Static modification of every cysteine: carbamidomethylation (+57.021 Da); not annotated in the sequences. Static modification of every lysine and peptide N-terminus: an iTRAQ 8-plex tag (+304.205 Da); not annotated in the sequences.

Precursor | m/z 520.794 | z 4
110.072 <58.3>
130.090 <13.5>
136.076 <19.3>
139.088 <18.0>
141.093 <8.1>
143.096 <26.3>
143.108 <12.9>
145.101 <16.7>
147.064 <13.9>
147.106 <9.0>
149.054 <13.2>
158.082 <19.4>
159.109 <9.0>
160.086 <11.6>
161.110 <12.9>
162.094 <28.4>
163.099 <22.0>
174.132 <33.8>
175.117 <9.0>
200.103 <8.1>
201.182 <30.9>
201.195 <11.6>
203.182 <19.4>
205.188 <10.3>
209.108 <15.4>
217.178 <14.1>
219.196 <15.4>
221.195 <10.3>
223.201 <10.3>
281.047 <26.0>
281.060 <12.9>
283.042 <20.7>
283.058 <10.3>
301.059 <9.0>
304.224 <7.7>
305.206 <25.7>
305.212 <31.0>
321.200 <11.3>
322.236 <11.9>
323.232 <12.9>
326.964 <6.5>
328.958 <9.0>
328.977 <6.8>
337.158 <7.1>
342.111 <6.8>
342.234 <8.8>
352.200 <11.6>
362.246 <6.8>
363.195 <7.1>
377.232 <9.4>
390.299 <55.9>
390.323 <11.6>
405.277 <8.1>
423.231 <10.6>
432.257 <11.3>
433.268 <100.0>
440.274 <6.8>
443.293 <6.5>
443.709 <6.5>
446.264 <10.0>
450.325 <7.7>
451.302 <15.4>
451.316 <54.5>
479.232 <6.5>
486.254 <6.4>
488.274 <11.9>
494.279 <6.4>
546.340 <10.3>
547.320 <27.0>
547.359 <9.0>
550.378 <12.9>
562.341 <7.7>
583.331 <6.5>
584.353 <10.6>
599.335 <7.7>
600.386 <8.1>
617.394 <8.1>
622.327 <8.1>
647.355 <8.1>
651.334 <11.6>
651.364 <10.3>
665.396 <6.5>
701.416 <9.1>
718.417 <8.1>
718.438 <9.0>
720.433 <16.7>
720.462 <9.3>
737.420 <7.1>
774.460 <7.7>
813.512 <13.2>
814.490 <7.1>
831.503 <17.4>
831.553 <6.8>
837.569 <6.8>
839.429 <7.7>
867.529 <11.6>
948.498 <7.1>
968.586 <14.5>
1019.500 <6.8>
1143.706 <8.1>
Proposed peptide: QIATLHAQM[Oxidation]TDVK
ID confidence: very strong, 99%
Close rivals: none
Monoisotopic mass: 2079.1608 Da | Matched intensity: 25% | Cleavages seen: 7 of 12 | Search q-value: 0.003 | From protein: Myosin-9 (MYH9, A0ABI7YXZ1) | Residues: 1379-1391 | Protein's organism: Felis catus | Order taken from the database: I2-A3, L5-H6, A7-Q8, M9-D11
Labelled peaks: 451.316 is y(1)+, 550.378 is y(2)+, 433.268 is b(1)+, 617.394 is b(3)+, 718.438 is b(4)+, 968.586 is b(6)+, 584.353 is b(8)++, 701.416 is b(4)-NH3+, 813.512 is b(5)-H2O+, 814.490 is b(5)-NH3+, 405.277 is a(1)+, 352.200 is internal-TLH, 423.231 is internal-ATLH, 110.072 is immonium H, 305.212 is whole tag

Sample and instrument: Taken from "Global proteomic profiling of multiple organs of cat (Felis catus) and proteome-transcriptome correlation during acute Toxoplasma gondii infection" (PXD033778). The biological material was derived from Felis catus. Digestion of the proteins employed trypsin. Tandem mass spectra were obtained on TripleTOF 5600.